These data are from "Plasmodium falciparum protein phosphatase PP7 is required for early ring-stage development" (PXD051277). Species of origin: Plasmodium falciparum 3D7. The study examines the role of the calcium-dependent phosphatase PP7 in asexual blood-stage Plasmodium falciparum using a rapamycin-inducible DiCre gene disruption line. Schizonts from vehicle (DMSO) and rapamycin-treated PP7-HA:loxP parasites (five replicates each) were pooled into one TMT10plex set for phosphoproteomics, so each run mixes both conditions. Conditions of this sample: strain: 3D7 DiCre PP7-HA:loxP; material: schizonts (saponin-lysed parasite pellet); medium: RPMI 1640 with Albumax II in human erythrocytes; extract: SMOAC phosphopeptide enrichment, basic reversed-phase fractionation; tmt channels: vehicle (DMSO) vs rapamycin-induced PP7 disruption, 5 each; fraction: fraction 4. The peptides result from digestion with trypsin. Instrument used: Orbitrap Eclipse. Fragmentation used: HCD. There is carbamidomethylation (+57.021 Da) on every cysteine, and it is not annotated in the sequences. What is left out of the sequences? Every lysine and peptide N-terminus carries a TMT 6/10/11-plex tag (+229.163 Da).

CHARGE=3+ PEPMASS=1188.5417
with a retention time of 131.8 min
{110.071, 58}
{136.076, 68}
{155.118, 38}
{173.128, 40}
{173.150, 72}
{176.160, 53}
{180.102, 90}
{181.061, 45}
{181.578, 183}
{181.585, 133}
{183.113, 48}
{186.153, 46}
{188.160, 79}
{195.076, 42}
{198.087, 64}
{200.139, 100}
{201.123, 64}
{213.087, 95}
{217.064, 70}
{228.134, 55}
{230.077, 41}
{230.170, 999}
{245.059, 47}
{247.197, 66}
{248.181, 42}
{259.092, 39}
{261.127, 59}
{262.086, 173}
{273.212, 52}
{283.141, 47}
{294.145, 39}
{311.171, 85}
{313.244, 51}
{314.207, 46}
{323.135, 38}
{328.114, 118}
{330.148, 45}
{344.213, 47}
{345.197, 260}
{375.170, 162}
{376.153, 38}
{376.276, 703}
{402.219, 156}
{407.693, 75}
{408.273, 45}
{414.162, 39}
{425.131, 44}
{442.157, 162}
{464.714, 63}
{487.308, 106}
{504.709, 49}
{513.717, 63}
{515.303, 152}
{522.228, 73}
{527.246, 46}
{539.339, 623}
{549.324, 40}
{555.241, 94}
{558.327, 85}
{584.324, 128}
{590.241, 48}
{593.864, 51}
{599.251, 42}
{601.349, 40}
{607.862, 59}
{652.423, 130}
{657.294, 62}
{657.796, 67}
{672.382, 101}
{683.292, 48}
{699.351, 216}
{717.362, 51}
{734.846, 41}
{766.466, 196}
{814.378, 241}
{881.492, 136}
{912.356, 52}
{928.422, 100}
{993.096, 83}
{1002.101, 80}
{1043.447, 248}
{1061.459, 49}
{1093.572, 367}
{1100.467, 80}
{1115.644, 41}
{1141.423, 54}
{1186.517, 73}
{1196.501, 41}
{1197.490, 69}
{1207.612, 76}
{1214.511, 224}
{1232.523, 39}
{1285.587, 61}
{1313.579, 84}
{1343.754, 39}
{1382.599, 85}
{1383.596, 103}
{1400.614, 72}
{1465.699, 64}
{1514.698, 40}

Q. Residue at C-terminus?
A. Lysine, i.e. K.

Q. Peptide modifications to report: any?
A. Yes. The peptide carries the following: phosphorylation on S4 and oxidation on M15.

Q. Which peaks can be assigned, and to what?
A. 376.276 (y1+), 539.339 (y2+), 652.423 (y3+), 766.466 (y4+), 881.492 (y5+), 1093.572 (y7+), 1207.612 (y8+), 1465.699 (y10+), 345.197 (b1+), 402.219 (b2+), 515.303 (b3+), 912.356 (b6+), 1141.423 (b8+), 584.324 (b4-H3PO4+), 699.351 (b5-H3PO4+), 814.378 (b6-H3PO4+), 928.422 (b7-H3PO4+), 1043.447 (b8-H3PO4+), 1100.467 (b9-H3PO4+), 1214.511 (b10-H3PO4+), 1313.579 (b11-H3PO4+), 1400.614 (b12-H3PO4+), 487.308 (a3+), 173.128 (internal-SL-CO), 183.113 (internal-SL-H2O), 200.139 (internal-NI-CO), 201.123 (internal-SL), 213.087 (internal-PD), 228.134 (internal-NI), 230.077 (internal-DN), 259.092 (internal-EE), 261.127 (internal-IM[Oxidation]), 262.086 (internal-M[Oxidation]N), 314.207 (internal-SLI), 328.114 (internal-PDD), 375.170 (internal-IM[Oxidation]N), 442.157 (internal-NPDD), 555.241 (internal-PDDNI), 136.076 (imm(Y)), 230.170 (intact tag)

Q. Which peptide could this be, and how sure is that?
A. DGLS[Phospho]DDNDGNVSLIM[Oxidation]NIEENPDDNIYK [near certain]

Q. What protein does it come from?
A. Kelch domain-containing protein (PF3D7_1210600, Q8I5U3), residues 643 to 669.

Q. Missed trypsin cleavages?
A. Missed sites: 0.